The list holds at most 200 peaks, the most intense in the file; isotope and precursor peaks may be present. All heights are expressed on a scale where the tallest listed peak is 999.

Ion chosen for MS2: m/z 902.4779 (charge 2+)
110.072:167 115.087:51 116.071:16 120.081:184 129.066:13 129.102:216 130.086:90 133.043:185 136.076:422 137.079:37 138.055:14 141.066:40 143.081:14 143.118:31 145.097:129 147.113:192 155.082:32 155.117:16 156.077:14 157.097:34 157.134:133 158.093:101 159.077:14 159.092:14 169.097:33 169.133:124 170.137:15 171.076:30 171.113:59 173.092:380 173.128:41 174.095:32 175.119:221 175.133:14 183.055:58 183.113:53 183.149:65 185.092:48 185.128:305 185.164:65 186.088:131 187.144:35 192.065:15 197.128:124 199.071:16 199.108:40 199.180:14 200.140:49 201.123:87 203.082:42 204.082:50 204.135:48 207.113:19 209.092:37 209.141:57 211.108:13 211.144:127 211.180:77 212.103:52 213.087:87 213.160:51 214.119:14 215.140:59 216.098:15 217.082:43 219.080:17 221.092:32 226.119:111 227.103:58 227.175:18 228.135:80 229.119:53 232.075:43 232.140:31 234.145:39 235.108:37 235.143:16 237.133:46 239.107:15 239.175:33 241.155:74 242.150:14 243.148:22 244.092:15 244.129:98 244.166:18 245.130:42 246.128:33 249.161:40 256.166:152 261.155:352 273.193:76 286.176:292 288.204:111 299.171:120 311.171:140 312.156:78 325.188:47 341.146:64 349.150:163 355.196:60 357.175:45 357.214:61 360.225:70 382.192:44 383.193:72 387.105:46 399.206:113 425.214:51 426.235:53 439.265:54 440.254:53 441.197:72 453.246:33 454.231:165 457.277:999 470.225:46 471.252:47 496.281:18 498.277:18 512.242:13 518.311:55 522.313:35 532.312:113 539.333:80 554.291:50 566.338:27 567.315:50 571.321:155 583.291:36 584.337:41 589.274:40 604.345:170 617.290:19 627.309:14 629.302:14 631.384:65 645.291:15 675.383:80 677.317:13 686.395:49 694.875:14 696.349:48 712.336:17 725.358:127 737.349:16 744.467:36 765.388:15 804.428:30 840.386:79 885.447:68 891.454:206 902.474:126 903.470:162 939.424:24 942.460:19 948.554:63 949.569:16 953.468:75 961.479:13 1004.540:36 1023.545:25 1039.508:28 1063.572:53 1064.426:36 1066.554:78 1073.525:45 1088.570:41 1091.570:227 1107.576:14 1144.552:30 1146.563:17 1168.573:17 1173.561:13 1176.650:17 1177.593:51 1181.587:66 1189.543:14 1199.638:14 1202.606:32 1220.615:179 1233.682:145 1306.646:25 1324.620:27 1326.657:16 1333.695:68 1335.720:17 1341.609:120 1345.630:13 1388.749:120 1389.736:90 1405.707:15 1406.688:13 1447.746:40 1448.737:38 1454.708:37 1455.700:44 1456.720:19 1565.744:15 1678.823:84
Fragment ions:
y4 457.277
b2 173.092
y2 261.155
b3 286.176
y10 1091.570
y1-H2O 129.102
y8 891.454
y1 147.113
Imm-F 120.081
y11 1220.615
y5 604.345
b5-NH3 454.231
internal ALA 256.166
internal PVN 311.171
a2 145.097
p²⁺ 902.474
internal LAN 299.171
y2-NH3 244.129
y1-NH3 130.086
y6 675.383
y3 360.225
y12 1333.695
b4 357.214
y4-H2O 439.265
y4-NH3 440.254
b6-NH3 567.315
b7-NH3 696.349
b5 471.252
internal NLE 357.175
b6 584.337
y13 1447.746
y13+i 1448.737
y9 1004.540
b5-H2O 453.246
y11-H2O 1202.606
b2-H2O 155.082
b2+i 174.095
y7 804.428
Top hit: TALANLESISEAFPVNK [0.99]
Mods: none; Calculated monoisotopic mass: 1802.9414 Da; Precursor mass error: -0.1 ppm; Backbone bonds with an ion: 15 of 16; Termini: one end was not made by the enzyme; Order not shown by the fragments: T1-A2

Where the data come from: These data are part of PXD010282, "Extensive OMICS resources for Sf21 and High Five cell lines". The study covers Spodoptera frugiperda and Trichoplusia ni. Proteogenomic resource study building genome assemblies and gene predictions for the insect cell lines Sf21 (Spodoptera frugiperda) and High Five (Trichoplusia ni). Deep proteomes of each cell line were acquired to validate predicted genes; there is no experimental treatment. Sample conditions: strain: Sf21; material: cells; extract: tryptic peptides, high pH reversed-phase prefractionated; method: MaxQuant Andromeda peak list, HCD FTMS. Proteins were cut into peptides with trypsin. Multiply charged fragments may be listed at their singly charged m/z, since the data were charge-deconvoluted.